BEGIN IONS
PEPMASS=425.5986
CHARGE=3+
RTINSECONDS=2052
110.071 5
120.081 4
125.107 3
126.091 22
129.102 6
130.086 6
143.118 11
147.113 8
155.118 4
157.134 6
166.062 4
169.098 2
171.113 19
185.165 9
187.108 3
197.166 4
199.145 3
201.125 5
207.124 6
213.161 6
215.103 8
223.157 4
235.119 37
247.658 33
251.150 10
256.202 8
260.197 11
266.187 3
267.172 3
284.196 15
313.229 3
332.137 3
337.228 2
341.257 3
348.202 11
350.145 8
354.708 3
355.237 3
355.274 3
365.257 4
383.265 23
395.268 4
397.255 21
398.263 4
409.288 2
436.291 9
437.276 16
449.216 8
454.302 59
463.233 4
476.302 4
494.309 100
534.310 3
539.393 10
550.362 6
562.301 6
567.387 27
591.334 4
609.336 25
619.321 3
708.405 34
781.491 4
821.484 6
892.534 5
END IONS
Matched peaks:
imm. H	110.071
y_1-H2O	129.102
y_1-NH3	130.086
a_1	143.118
y_1	147.113
b_1	171.113
int(LV-CO)	185.165
int(VD-CO)	187.108
int(PH-CO)	207.124
int(LV)	213.161
int(VD)	215.103
int(HI-CO)	223.157
int(PH)	235.119
y_4²⁺	247.658
int(HI)	251.150
a_2	256.202
y_2	260.197
b_2-H2O	266.187
b_2-NH3	267.172
b_2	284.196
int(PHI)	348.202
int(DPH)	350.145
y_6²⁺	354.708
a_3	355.274
b_3-H2O	365.257
b_3	383.265
y_3	397.255
b_4-H2O	436.291
b_4-NH3	437.276
int(VDPH)	449.216
b_4	454.302
int(DPHI)	463.233
y_4-H2O	476.302
y_4	494.309
a_5	539.393
b_5-NH3	550.362
b_5	567.387
y_5	609.336
y_6	708.405
y_7	821.484
y_8	892.534
Proposed peptide: (ac)-KLVAIVDPHIK
Confidence: 0.99
Chemical formula: C60H103N15O15
Precursor error: -1.4 ppm
Bonds covered: 10 of 10
Taxon: Homo sapiens
Neutral mass: 1273.774 Da
Residues the ladder does not order: none

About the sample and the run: The sample material stems from Homo sapiens. The peptides result from digestion with trypsin. Fragmentation technique: HCD.